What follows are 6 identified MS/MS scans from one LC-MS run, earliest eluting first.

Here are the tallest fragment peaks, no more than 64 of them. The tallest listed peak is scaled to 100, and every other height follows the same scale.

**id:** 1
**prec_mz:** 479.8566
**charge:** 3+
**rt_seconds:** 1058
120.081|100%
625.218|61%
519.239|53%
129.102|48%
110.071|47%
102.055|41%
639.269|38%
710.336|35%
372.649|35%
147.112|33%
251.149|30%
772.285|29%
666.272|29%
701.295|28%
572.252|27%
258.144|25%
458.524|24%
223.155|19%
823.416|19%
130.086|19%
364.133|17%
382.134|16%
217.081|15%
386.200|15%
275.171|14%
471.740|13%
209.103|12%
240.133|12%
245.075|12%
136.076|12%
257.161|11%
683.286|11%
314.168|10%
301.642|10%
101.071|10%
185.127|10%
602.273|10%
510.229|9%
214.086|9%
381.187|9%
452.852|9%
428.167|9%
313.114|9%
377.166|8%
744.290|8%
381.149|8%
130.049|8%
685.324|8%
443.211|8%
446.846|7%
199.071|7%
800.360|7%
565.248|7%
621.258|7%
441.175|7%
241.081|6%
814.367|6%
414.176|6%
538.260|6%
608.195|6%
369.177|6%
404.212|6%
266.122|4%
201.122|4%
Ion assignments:
- y1 +K, 147.112
- y2 +Q, 275.171
- y3 +E, 404.212
- y4 +D, 519.239
- y5 +M[Oxidation], 666.272
- b2 +DE, 245.075
- b3 +H, 382.134
- b5 +QD, 625.218
- b5 2+, 313.114
- b6 +F, 772.285
- y1-H2O, 129.102
- y1-NH3, 130.086
- y2-H2O, 257.161
- y2-NH3, 258.144
- y3-H2O, 386.200
- y5-CH4SO, 602.273
- b5-NH3, 608.195
- a2, 217.081
- a6, 744.290
- parent-CH4SO 3+, 458.524
- int(HQ), 266.122
- int(HQD), 381.149
- imm(Q), 101.071
- imm(E), 102.055
- imm(H), 110.071
- imm(F), 120.081
Assignment: DEHQDFM[Oxidation]DEQK [0.99]

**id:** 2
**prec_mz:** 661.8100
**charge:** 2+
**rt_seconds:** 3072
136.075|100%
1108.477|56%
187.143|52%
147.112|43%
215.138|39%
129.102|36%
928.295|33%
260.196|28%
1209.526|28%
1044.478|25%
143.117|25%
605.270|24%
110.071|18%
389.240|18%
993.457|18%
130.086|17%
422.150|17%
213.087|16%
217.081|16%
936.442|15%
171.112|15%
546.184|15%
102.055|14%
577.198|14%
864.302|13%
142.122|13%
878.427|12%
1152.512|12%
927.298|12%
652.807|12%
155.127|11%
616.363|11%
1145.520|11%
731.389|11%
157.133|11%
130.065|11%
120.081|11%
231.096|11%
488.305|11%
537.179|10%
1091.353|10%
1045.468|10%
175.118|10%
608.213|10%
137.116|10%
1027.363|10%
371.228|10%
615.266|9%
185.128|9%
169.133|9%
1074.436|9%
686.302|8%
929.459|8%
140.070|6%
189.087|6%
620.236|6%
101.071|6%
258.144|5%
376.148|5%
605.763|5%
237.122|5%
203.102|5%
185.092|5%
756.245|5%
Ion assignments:
- y1 +K, 147.112
- y2 +L, 260.196
- y3 +E, 389.240
- y4 +V, 488.305
- y5 +Q, 616.363
- y6 +D, 731.389
- y7 +M[Oxidation], 878.427
- y8 +D, 993.457
- y9 +D, 1108.477
- y10 +T, 1209.526
- y10 2+, 605.270
- b2 +IT, 215.138
- y1-H2O, 129.102
- y1-NH3, 130.086
- y3-H2O, 371.228
- y8-CH4SO, 929.459
- y9-CH4SO, 1044.478
- y10-CH4SO, 1145.520
- a2, 187.143
- parent-H2O 2+, 652.807
- imm(Q), 101.071
- imm(E), 102.055
Assignment: ITDDM[Oxidation]DQVELK [0.99]

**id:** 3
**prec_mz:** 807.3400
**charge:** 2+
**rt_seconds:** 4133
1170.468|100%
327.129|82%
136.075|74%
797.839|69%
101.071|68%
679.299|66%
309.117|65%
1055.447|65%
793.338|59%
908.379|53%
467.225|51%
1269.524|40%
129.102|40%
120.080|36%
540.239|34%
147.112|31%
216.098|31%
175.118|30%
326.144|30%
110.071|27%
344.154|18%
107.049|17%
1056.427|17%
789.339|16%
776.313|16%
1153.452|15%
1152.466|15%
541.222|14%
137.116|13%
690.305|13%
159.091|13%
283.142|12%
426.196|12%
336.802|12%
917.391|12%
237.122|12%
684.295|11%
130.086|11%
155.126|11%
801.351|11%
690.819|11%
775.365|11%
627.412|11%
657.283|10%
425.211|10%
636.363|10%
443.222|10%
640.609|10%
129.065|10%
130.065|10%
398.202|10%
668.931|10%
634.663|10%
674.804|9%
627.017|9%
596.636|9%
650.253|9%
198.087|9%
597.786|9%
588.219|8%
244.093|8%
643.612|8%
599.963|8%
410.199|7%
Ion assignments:
- y1 +R, 175.118
- y3 +YE, 467.225
- y5 +PD, 679.299
- y6 +N, 793.338
- y7 +D, 908.379
- y8 +F, 1055.447
- y9 +D, 1170.468
- y10 +V, 1269.524
- b2 +QS, 216.098
- b3 +Q, 344.154
- b4 +V, 443.222
- y6-NH3, 776.313
- y9-H2O, 1152.466
- y9-NH3, 1153.452
- y11-H2O 2+, 690.305
- b2-H2O, 198.087
- b3-H2O, 326.144
- b3-NH3, 327.129
- b4-H2O, 425.211
- b4-NH3, 426.196
- b5-H2O, 540.239
- b5-NH3, 541.222
- a1, 101.071
- parent-H2O 2+, 797.839
- imm(F), 120.080
- imm(Y), 136.075
Assignment: QSQVDFDNPDYER picked at isotope +1 [0.90]

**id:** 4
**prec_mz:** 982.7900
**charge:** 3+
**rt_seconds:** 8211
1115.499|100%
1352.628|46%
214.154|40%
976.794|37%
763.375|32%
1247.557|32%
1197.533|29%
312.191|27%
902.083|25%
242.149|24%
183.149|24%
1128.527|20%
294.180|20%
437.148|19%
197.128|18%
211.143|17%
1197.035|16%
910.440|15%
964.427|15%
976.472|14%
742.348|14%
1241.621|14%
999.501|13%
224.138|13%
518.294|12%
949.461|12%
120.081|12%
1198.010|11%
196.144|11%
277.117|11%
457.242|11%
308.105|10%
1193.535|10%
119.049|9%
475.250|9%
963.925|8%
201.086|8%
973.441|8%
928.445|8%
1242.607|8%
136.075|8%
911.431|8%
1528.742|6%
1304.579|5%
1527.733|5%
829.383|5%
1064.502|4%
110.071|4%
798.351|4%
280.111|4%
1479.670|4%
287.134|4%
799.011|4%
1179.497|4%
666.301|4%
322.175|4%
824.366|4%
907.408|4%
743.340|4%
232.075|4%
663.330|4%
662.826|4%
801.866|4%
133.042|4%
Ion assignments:
- y7, 763.375
- y9 +SV, 949.461
- y9 2+, 475.250
- y10 +D, 1064.502
- y11 +E, 1193.535
- y21 2+, 1115.499
- y22 2+ +Y, 1197.035
- y23 2+ +T, 1247.557
- y25 2+ +PI, 1352.628
- y25 3+, 902.083
- b2 +QL, 242.149
- b14, 1528.742
- b2-H2O, 224.138
- b3-NH3, 322.175
- a2, 214.154
- parent-H2O 3+, 976.472
- parent-NH3 3+, 976.794
- int(LP-CO), 183.149
- int(VP), 197.128
- int(AE), 201.086
- int(LP), 211.143
- int(PIT-H2O), 294.180
- int(PIT), 312.191
- imm(H), 110.071
- imm(Y), 136.075
- y22 2+ isotope, 1197.533
Assignment: QLPITYPSAEEDLASHEDSVPSAMTTR picked at isotope +1 [0.85] / Q[Deamidated]LPITYPSAEEDLASHEDSVPSAMTTR [0.05]

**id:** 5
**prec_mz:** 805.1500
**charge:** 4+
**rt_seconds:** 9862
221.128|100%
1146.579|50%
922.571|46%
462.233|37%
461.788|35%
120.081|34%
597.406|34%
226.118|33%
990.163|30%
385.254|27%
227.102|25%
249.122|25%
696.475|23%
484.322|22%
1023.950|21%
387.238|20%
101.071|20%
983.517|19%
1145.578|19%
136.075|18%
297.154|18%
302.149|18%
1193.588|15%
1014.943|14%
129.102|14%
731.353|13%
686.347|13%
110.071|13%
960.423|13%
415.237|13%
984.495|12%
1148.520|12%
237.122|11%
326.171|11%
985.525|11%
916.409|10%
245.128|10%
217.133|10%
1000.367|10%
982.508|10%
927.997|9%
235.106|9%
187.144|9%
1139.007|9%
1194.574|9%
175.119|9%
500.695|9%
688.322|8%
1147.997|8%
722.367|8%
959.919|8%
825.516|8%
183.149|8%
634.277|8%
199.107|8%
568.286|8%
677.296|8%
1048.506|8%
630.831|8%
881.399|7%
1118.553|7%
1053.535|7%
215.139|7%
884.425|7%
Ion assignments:
- y1 +R, 175.119
- y3 +PI, 385.254
- y4 +V, 484.322
- y5 +L, 597.406
- y6 +V, 696.475
- y7 +E, 825.516
- y8 +P, 922.571
- y8 2+, 461.788
- y26 3+, 990.163
- b2 +TF, 249.122
- b20 2+, 1147.997
- y17-NH3 2+, 927.997
- b20-H2O 2+, 1139.007
- a2, 221.128
- int(PE-CO), 199.107
- int(FP-CO), 217.133
- int(QP), 226.118
- int(PE), 227.102
- int(FP), 245.128
- int(PEV), 326.171
- imm(Q), 101.071
- imm(H), 110.071
- imm(F), 120.081
Assignment: TFPLC[Carbamidomethyl]FDDHDPAVIHENASQPEVLVPIR picked at isotope +1 [0.85] / another sequence or form [0.15]

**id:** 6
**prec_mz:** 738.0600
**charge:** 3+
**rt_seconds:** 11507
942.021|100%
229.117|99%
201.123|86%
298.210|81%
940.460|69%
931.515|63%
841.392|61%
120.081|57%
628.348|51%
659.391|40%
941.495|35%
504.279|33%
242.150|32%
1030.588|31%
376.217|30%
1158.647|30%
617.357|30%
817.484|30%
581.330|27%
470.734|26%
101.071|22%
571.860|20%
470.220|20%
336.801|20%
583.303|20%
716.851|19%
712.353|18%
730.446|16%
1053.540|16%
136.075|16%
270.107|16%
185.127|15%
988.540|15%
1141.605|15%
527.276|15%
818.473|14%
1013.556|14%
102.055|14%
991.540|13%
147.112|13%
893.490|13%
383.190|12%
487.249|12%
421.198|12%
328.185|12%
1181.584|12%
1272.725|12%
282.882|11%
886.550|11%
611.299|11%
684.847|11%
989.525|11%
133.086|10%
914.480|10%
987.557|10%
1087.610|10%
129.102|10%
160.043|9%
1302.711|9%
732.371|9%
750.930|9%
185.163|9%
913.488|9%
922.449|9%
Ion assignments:
- y1 +K, 147.112
- y3 +TQ, 376.217
- y4 +Q, 504.279
- y5 +I, 617.357
- y6 +L, 730.446
- y7 +S, 817.484
- y8 +N, 931.515
- y9 +V, 1030.588
- y10 +Q, 1158.647
- b5, 470.220
- b6 +L, 583.303
- b7 +E, 712.353
- b8 +E, 841.392
- b9 +V, 940.460
- b10 +L, 1053.540
- b11 +Q, 1181.584
- y1-H2O, 129.102
- y4-NH3, 487.249
- y8-NH3, 914.480
- y9-NH3, 1013.556
- y10-NH3, 1141.605
- b9-H2O, 922.449
- a3, 242.150
- imm(Q), 101.071
- imm(E), 102.055
Assignment: PTAAELEEVLQVNSLIQTQK picked at isotope +1 [0.85] / PTAAELEEVLQ[Deamidated]VNSLIQTQK [0.05]

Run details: Organism: Homo sapiens. The enzyme used for digestion was trypsin. Fragmented by HCD.